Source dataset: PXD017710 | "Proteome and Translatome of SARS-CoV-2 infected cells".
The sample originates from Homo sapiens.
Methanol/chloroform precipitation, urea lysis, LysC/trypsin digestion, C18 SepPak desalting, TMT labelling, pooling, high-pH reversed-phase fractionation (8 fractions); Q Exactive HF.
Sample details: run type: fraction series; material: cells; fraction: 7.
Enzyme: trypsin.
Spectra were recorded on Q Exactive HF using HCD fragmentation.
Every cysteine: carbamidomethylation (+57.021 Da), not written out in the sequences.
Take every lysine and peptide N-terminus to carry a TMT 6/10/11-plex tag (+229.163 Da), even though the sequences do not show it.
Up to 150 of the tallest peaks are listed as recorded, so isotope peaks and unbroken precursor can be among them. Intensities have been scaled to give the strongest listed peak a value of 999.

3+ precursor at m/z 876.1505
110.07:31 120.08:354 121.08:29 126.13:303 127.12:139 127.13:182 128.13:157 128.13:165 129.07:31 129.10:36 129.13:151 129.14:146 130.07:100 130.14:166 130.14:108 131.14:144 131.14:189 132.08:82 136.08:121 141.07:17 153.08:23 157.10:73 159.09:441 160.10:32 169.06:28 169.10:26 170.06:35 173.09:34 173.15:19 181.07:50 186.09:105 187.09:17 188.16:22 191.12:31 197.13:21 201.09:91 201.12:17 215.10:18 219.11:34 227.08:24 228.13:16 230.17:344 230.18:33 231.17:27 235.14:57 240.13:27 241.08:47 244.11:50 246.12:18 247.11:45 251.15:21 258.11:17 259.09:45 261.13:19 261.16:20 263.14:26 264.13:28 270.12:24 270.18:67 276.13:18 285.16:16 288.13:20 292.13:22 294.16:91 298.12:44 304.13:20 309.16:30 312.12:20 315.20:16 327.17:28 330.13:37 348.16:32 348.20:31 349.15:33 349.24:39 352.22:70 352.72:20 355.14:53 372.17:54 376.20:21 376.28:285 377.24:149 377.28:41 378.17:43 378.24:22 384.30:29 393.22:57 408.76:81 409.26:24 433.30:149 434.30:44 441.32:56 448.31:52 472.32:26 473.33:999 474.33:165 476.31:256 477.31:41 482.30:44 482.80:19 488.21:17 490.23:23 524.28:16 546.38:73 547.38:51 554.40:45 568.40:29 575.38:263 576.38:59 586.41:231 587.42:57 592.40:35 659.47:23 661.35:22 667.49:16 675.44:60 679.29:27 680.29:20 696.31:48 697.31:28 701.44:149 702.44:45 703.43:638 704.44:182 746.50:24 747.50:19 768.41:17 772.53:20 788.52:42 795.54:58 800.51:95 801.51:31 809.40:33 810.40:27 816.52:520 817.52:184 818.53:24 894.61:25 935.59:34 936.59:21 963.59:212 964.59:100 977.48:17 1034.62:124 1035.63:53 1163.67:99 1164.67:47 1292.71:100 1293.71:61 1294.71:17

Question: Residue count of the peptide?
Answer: Peptide length = 18 residues.

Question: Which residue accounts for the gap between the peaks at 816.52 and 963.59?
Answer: For a gap of 147.07, the match is phenylalanine (F), with residue mass 147.07.

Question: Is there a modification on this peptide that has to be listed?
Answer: No, none.

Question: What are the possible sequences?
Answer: FVVQLFAEEWGQYVDLPK (confidence 98%)

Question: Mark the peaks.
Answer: 120.08 [imm(F)] | 121.08 [imm(F) 13C] | 126.13 [reporter] | 127.12 [reporter] | 127.13 [reporter] | 128.13 [reporter] | 128.13 [reporter] | 129.13 [reporter] | 129.14 [reporter] | 130.14 [reporter] | 130.14 [reporter] | 131.14 [reporter] | 131.14 [reporter] | 136.08 [imm(Y)] | 159.09 [imm(W)] | 160.10 [imm(W) 13C] | 173.09 [int. AE-CO] | 186.09 [int. GQ] | 191.12 [int. FA-CO] | 201.09 [int. AE] | 215.10 [int. VD] | 219.11 [int. FA] | 228.13 [int. VQ] | 230.17 [whole tag] | 231.17 [whole tag 13C] | 235.14 [int. YV-CO] | 241.08 [int. EE-H2O] | 244.11 [int. WG] | 259.09 [int. EE] | 261.16 [int. LF] | 263.14 [int. YV] | 264.13 [int. QY-CO] | 292.13 [int. QY] | 312.12 [int. AEE-H2O] | 330.13 [int. AEE] | 348.16 [int. FAE] | 349.15 [int. GQY] | 349.24 [a1] | 372.17 [int. WGQ] | 376.28 [y1] | 377.24 [b1] | 377.28 [y1 13C] | 378.17 [int. YVD] | 378.24 [b1 13C] | 448.31 [a2] | 473.33 [y2] | 474.33 [y2 13C] | 476.31 [b2] | 477.31 [b2 13C] | 568.40 [y3-H2O] | 575.38 [b3] | 576.38 [b3 13C] | 586.41 [y3] | 587.42 [y3 13C] | 675.44 [a4] | 701.44 [y4] | 702.44 [y4 13C] | 703.43 [b4] | 704.44 [b4 13C] | 788.52 [a5] | 800.51 [y5] | 801.51 [y5 13C] | 816.52 [b5] | 817.52 [b5 13C] | 818.53 [b5 13C2] | 935.59 [a6] | 936.59 [a6 13C] | 963.59 [b6] | 964.59 [b6 13C] | 1034.62 [b7] | 1035.63 [b7 13C] | 1163.67 [b8] | 1164.67 [b8 13C] | 1292.71 [b9] | 1293.71 [b9 13C] | 1294.71 [b9 13C2]

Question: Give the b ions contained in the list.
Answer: b1, b2, b3, b4, b5, b6, b7, b8 and b9.